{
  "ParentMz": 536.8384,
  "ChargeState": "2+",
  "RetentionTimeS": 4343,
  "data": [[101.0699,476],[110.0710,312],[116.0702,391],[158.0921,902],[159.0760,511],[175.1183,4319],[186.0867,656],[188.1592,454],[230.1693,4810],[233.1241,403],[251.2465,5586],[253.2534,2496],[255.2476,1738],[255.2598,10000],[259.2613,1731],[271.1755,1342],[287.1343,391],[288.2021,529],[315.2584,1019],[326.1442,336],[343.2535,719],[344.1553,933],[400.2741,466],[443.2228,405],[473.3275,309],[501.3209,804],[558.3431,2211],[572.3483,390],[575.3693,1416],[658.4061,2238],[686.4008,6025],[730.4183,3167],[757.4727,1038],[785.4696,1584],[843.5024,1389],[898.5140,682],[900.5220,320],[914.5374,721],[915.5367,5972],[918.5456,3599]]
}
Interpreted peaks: y1 +R (175.1183), y2 +I (288.2021), y5 +GQV (572.3483), y7 +GT (730.4183), b1 +(+229.16)-I (343.2535), b2 +G (400.2741), b3 +T (501.3209), b4 +G (558.3431), b5 +Q (686.4008), b6 +V (785.4696), y1-NH3 (158.0921), y2-NH3 (271.1755), a1 (315.2584), a3 (473.3275), a5 (658.4061), a6 (757.4727), int TGQ (287.1343), int GTGQ (344.1553), imm Q (101.0699), intact tag (230.1693)
Proposed peptides:
1. (+229.16)-IGTGQVIR, 0.99
Chemical formula: C44[13C]4H86N13[15N]O13
Calculated mass: 1071.6603 Da
Precursor error: +1.8 ppm
Source protein: peptidylprolyl isomerase (MGAL_10B090571, A0A8B6EBJ6)
Position in protein: 51-58
Taxon: Mytilus galloprovincialis
Precursor neutral mass: 1071.662 Da
Residues whose order the peaks leave open: none

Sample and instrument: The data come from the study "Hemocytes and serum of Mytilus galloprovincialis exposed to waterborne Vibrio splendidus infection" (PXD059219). The analysed material came from Mytilus galloprovincialis. Recorded for this sample: run type: fraction series; material: hemocytes; tmt mix: 5 control and 5 Vibrio splendidus infected pools; fraction: high pH fraction 6. Proteins were cut into peptides with trypsin. The measurements were made on LTQ Orbitrap Elite.